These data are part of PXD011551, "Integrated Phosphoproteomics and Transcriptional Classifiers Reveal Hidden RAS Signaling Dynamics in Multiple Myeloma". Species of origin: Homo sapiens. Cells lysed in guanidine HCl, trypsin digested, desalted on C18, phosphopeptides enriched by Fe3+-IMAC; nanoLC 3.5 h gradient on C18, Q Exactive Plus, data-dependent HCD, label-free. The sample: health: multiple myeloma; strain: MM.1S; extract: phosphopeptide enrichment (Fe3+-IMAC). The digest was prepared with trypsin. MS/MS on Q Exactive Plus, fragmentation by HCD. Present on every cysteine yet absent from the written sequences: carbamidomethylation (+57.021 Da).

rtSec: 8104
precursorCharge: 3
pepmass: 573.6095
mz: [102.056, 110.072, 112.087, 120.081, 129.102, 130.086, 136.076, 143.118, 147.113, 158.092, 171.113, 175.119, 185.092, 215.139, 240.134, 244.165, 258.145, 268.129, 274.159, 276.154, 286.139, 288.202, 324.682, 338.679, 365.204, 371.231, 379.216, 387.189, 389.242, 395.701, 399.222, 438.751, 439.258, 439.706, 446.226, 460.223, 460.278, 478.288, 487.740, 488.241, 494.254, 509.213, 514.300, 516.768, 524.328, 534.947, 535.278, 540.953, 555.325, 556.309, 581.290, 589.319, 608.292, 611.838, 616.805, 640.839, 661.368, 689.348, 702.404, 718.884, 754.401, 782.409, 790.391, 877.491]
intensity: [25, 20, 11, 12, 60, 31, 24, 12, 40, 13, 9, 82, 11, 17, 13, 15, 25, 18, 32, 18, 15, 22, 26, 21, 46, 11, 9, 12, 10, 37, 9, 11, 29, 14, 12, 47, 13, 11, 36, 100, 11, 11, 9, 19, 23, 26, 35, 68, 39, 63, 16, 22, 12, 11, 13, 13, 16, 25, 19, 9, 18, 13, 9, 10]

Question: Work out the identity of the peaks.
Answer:
102.056  immonium E
110.072  immonium H
112.087  immonium R-NH3
129.102  y1-H2O
130.086  y1-NH3
147.113  y1
258.145  y2-H2O
274.159  b5-H3PO4++
276.154  y2
338.679  b6-H3PO4++
365.204  b3
371.231  y3-H2O
389.242  y3
395.701  b7-H3PO4++
460.223  b8-H3PO4++
460.278  y4
478.288  b4
509.213  b8++
516.768  b9-H3PO4++
540.953  precursor-H3PO4+++
581.290  b10-H3PO4++
589.319  y5
616.805  b11-H3PO4++
702.404  y6
790.391  b7-H3PO4

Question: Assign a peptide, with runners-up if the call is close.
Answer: RAHLS(+79.97)ENELEALEK
Estimated probability: 99%
Close rivals: none